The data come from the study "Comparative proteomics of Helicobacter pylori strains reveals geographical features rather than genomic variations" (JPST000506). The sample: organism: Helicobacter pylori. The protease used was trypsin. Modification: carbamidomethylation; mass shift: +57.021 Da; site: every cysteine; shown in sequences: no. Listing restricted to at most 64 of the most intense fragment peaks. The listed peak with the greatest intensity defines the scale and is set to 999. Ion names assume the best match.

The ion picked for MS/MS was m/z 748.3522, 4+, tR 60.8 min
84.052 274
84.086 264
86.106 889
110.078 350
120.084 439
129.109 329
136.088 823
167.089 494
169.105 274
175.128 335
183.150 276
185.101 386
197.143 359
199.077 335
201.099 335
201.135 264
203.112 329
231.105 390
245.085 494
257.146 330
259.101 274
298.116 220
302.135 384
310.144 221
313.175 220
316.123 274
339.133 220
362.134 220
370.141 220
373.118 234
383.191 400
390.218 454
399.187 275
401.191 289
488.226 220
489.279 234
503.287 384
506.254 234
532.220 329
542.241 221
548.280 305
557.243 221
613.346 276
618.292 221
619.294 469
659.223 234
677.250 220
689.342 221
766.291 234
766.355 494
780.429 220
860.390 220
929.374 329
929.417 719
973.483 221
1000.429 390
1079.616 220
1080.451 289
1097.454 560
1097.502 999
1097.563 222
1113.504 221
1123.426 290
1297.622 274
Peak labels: F immonium = 120.084 | b2 = 245.085 | b3-H2O = 298.116 | internal TEA = 302.135 | y5++ = 310.144 | b3 = 316.123 | y3 = 390.218 | y4-NH3 = 488.226 | y5 = 619.294 | b6-H2O = 677.250 | y6 = 766.355 | y7 = 929.417 | y8 = 1000.429 | y9-NH3 = 1080.451 | y9 = 1097.502 | y11 = 1297.622
Best match: EDAESYLGESVTEAVITVPAYFNDSQR (confidence 0.90)
Mods: none
Elemental formula: C130H196N32O49
Theoretical neutral mass: 2989.3829 Da
Mass error: -1.1 ppm
Bonds covered: 9 of 26
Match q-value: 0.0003
From protein: Chaperone protein DnaK (dnaK, P55994)
Species: Helicobacter pylori